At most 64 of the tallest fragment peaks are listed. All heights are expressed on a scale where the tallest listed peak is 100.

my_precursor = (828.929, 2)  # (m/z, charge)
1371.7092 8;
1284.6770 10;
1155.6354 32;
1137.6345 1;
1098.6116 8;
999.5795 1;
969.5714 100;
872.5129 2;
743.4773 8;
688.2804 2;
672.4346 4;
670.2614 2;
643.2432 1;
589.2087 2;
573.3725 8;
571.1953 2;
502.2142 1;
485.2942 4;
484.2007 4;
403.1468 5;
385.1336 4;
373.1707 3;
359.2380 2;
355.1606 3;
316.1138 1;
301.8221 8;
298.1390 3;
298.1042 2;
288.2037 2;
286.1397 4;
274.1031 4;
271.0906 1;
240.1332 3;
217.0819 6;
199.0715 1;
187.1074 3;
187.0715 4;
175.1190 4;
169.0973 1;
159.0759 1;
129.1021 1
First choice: ADVSEGEPEAVTLAIR
Estimated confidence: near certain, 99%
Runners-up: none
Modifications: none | Molecular formula: C70H117N19O27 | Calculated monoisotopic mass: 1655.8366 Da | From protein: RanBD1 domain-containing protein (SMACR_01879, A0A8S8ZYP0) | Location: 188-203
Assigned peaks:
* 175.1190 = y1 +R
* 288.2037 = y2 +I
* 359.2380 = y3 +A
* 573.3725 = y5 +TL
* 672.4346 = y6 +V
* 743.4773 = y7 +A
* 872.5129 = y8 +E
* 969.5714 = y9 +P
* 485.2942 = y9++
* 1098.6116 = y10 +E
* 1155.6354 = y11 +G
* 1284.6770 = y12 +E
* 1371.7092 = y13 +S
* 187.0715 = b2 +AD
* 286.1397 = b3 +V
* 373.1707 = b4 +S
* 502.2142 = b5 +E
* 688.2804 = b7 +GE
* 1137.6345 = y11-H2O
* 355.1606 = b4-H2O
* 484.2007 = b5-H2O
* 670.2614 = b7-H2O
* 159.0759 = a2
* 169.0973 = internal VS-H2O
* 187.1074 = internal VS
* 199.0715 = internal SE-H2O
* 217.0819 = internal SE
* 274.1031 = internal SEG
* 298.1042 = internal EGE-H2O
* 298.1390 = internal PEA
* 316.1138 = internal EGE
* 403.1468 = internal SEGE

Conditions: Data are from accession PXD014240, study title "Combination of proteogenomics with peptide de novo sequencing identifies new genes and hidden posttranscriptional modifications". Derived from Sordaria macrospora. Enzyme used for proteolysis: trypsin.